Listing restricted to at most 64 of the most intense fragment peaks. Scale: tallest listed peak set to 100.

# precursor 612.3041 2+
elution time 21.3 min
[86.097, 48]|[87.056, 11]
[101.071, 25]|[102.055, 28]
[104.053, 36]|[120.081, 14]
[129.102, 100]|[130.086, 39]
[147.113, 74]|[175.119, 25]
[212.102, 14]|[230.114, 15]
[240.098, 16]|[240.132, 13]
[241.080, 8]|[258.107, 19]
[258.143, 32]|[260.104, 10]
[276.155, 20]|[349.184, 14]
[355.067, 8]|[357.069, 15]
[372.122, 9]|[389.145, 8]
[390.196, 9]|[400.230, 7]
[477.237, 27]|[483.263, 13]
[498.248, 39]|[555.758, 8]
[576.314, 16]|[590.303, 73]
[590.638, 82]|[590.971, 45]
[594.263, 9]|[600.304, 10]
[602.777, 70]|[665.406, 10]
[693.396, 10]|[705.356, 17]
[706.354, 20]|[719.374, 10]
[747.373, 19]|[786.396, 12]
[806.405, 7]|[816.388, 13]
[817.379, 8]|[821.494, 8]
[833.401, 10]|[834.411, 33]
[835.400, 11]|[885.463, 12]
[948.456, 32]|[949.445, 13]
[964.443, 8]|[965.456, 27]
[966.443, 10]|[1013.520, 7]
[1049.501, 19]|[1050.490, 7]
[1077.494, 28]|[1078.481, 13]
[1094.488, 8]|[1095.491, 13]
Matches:
- IDRTNFSNEK - confident
PTMs: none
Elemental formula: C51H82N16O19
Precursor mass error: -0.5 ppm
Intensity explained: 44%
Cleavages seen: 7 of 9
Protein: Acylphosphatase-2 (ACYP2, P14621)
Precursor neutral mass: 1222.594 Da
Order taken from the database: R3-N5
Ion assignments:
y(1)-H2O	129.102
y(1)	147.113
imm L/I	86.097
y(8)++	498.248
y(1)-NH3	130.086
b(7)	834.411
y(2)-H2O	258.143
b(8)	948.456
b(9)	1077.494
imm E	102.055
y(4)	477.237
y(2)	276.155
b(6)	747.373
a(9)	1049.501
imm F	120.081
b(7)-H2O	816.388
imm N	87.056
b(5)	600.304
y(3)	390.196
y(9)++	555.758
b(7)-NH3	817.379
Likely also present: QEMQEVQSSR (2+), giving y(1) 175.119, b(2) 258.107, y(3) 349.184, b(3) 389.145, y(5) 576.314, y(6) 705.356

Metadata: The biological source of the sample is Homo sapiens. Sample conditions: strain: HEK293; material: cell lysate; extract: GFP-Trap affinity pull-down. Proteins were proteolysed with trypsin. Data were collected with HCD fragmentation on Q Exactive HF-X.